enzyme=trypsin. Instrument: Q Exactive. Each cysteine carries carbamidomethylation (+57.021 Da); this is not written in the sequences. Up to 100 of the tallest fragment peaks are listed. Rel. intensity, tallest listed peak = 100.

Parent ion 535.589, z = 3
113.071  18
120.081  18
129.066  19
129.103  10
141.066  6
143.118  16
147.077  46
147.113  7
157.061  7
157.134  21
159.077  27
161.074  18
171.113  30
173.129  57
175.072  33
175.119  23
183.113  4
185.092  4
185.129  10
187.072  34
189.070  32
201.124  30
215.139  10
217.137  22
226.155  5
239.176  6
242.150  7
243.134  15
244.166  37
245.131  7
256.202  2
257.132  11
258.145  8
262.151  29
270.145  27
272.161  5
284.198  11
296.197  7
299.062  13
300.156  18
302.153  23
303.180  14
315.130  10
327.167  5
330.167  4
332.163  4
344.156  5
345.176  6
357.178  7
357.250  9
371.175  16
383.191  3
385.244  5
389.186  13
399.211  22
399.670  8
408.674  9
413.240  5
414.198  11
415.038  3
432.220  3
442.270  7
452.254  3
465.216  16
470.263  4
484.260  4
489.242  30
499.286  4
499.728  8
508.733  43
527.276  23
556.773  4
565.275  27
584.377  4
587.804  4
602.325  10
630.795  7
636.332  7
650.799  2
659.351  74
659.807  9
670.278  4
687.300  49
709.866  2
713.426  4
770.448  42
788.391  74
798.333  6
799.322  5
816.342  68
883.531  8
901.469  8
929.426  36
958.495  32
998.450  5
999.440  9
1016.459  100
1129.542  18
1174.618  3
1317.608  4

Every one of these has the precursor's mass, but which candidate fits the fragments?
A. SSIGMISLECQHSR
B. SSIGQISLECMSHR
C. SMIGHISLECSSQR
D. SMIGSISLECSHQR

A
How many b and y ions does each candidate match? 17 for A, 6 for B, 4 for C and 15 for D.

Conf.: 0.99
Assignments: 175.119 is y1 | 262.151 is y2 | 399.211 is y3 | 687.300 is y5 | 344.156 is y5++ | 816.342 is y6 | 408.674 is y6++ | 929.426 is y7 | 465.216 is y7++ | 1016.459 is y8 | 508.733 is y8++ | 1129.542 is y9 | 565.275 is y9++ | 630.795 is y10++ | 1317.608 is y11 | 175.072 is b2 | 345.176 is b4 | 670.278 is y5-NH3 | 798.333 is y6-H2O | 799.322 is y6-NH3 | 399.670 is y6-H2O++ | 998.450 is y8-H2O | 999.440 is y8-NH3 | 499.728 is y8-H2O++ | 650.799 is y11-NH3++ | 157.061 is b2-H2O | 270.145 is b3-H2O | 327.167 is b4-H2O | 147.077 is a2 | 258.145 is int(SIG) | 302.153 is int(IGM) | 330.167 is int(SLE) | 332.163 is int(MIS) | 389.186 is int(SIGM)
Probable second peptide in the scan: LGIEGLGEQR, 2+, precursor 536.29. Ions: 171.113 is b2 | 284.198 is b3 | 303.180 is y2 | 413.240 is b4 | 432.220 is y3 | 470.263 is b5 | 489.242 is y4 | 602.325 is y5 | 659.351 is y6 | 788.391 is y7 | 901.469 is y8 | 958.495 is y9